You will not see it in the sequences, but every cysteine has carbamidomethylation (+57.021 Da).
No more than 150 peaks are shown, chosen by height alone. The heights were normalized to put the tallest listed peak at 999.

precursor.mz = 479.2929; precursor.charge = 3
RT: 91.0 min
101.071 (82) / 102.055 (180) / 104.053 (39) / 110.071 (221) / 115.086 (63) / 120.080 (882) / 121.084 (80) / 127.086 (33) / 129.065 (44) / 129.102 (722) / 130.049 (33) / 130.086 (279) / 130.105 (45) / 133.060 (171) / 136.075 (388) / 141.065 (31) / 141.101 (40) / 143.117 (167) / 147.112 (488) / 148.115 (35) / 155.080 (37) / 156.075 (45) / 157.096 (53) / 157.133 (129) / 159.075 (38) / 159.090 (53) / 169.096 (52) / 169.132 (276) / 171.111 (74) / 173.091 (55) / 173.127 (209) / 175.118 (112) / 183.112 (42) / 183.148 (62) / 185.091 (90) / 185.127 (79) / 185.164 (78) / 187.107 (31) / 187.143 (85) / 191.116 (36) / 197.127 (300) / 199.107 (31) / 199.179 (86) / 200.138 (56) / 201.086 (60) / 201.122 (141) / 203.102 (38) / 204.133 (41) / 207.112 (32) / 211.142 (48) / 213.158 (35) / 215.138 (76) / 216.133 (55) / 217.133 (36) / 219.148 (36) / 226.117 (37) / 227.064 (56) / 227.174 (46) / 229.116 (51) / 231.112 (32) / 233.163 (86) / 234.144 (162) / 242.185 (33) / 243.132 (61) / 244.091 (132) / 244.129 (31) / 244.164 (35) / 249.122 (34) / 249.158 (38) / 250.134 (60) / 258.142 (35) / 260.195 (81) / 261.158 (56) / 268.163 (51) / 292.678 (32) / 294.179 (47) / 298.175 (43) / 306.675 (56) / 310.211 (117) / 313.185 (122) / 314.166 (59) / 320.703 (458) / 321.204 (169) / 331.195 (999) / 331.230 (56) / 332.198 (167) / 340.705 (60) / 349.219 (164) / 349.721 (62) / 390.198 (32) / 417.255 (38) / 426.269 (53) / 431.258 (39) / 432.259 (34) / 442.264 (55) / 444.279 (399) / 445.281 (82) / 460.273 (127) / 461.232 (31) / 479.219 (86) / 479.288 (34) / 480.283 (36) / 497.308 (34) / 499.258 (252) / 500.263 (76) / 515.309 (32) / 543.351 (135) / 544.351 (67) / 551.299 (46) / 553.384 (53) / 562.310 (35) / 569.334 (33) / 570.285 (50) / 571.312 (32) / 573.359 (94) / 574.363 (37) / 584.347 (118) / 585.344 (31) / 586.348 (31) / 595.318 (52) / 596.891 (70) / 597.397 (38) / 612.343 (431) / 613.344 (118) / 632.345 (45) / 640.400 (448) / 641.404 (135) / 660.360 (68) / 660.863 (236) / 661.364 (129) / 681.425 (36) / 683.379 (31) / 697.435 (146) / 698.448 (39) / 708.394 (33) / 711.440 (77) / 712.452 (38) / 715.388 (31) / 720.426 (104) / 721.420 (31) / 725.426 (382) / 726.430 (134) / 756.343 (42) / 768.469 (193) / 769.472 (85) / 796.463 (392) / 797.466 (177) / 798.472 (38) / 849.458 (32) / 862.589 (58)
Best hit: DQVRLLAPVLPSK
How sure: 0.99
Mods: none; Theoretical neutral mass: 1434.8558 Da; Matched intensity: 60%; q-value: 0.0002; Neutral mass: 1434.857 Da; Order taken from the database: D1-Q2, V3-R4
Assignments: 331.20 -> y3 | 129.10 -> y1-H2O | 147.11 -> y1 | 320.70 -> y6++ | 640.40 -> y6 | 612.34 -> b5 | 444.28 -> y4 | 796.46 -> b7 | 725.43 -> b6 | 197.13 -> int(PV) | 130.09 -> y1-NH3 | 169.13 -> int(PV-CO) | 499.26 -> b4 | 768.47 -> a7 | 797.47 -> b7 13C | 321.20 -> y6++ 13C | 332.20 -> y3 13C | 234.14 -> y2 | 697.44 -> a6 | 543.35 -> y5 | 641.40 -> y6 13C | 726.43 -> b6 13C | 244.09 -> b2 | 157.13 -> int(LA-CO) | 313.19 -> y3-H2O | 584.35 -> a5 | 613.34 -> b5 13C | 310.21 -> int(PVL) | 185.09 -> int(PS) | 199.18 -> int(LL-CO) | 769.47 -> a7 13C | 445.28 -> y4 13C | 101.07 -> immonium Q | 185.13 -> int(LA) | 185.16 -> int(VL-CO) | 711.44 -> y7 | 500.26 -> b4 13C | 596.89 -> y11++ | 544.35 -> y5 13C | 183.15 -> int(LP-CO) | 250.13 -> b4++ | 314.17 -> y3-NH3 | 227.06 -> b2-NH3 | 306.68 -> b5++ | 216.13 -> y2-H2O | 426.27 -> y4-H2O | 157.10 -> y3-H2O++ | 595.32 -> b5-NH3 | 169.10 -> int(AP) | 268.16 -> int(APV) | 211.14 -> int(LP) | 227.17 -> int(LL) | 130.11 -> y1-H2O 13C | 298.18 -> int(LPS) | 141.10 -> int(AP-CO) | 798.47 -> b7 13C2 | 597.40 -> y11++ 13C | 213.16 -> int(VL) | 148.12 -> y1 13C | 479.29 -> parent+++ | 708.39 -> b6-NH3

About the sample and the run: Sample conditions: organism: Homo sapiens; material: dental calculus (archaeological). Peptides were produced with trypsin as the protease. Instrument used: Q Exactive Plus. Fragmentation used: HCD.